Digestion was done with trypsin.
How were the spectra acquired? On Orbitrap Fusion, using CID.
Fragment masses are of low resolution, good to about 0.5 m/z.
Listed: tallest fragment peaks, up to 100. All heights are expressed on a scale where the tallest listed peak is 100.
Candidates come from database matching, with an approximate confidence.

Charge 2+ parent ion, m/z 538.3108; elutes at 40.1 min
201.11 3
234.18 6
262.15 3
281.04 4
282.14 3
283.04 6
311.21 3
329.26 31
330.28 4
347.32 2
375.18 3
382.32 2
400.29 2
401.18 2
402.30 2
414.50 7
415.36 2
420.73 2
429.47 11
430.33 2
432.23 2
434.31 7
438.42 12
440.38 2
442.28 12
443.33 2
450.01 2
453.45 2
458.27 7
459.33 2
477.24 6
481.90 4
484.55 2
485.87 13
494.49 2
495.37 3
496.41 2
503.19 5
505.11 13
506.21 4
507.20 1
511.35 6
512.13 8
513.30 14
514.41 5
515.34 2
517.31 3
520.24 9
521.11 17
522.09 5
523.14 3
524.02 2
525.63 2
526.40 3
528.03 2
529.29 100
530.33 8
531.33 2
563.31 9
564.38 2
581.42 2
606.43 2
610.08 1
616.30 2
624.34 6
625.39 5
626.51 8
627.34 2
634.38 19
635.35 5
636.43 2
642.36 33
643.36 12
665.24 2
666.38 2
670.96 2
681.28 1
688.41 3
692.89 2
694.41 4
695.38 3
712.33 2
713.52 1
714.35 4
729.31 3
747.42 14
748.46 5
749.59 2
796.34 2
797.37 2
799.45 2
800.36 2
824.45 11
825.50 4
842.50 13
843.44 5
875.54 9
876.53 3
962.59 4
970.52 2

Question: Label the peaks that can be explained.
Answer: 234.18 = y2, 347.32 = y3, 434.31 = y4, 563.31 = y5, 634.38 = y6, 747.42 = y7, 875.54 = y8, 438.42 = y8²⁺, 962.59 = y9, 201.11 = b2, 329.26 = b3, 442.28 = b4, 513.30 = b5, 642.36 = b6, 842.50 = b8, 485.87 = b9²⁺, 429.47 = y8-H2O²⁺, 311.21 = b3-H2O, 495.37 = b5-H2O, 624.34 = b6-H2O, 712.33 = b7-NH3, 824.45 = b8-H2O, 529.29 = prec-H2O²⁺, 443.33 = b4 iso1, 514.41 = b5 iso1, 564.38 = y5 iso1, 635.35 = y6 iso1, 643.36 = b6 iso1, 748.46 = y7 iso1, 843.44 = b8 iso1, 876.53 = y8 iso1

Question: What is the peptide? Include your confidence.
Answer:
* LSQLAESLKS 99%

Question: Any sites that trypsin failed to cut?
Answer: 1 missed, following K9.

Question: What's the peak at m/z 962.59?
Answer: The peak at m/z 962.59 comes from y9, that is, the last 9 residues (SQLAESLKS), charge 1+.

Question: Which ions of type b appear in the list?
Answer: b2, b3, b4, b5, b6, b8 and b9.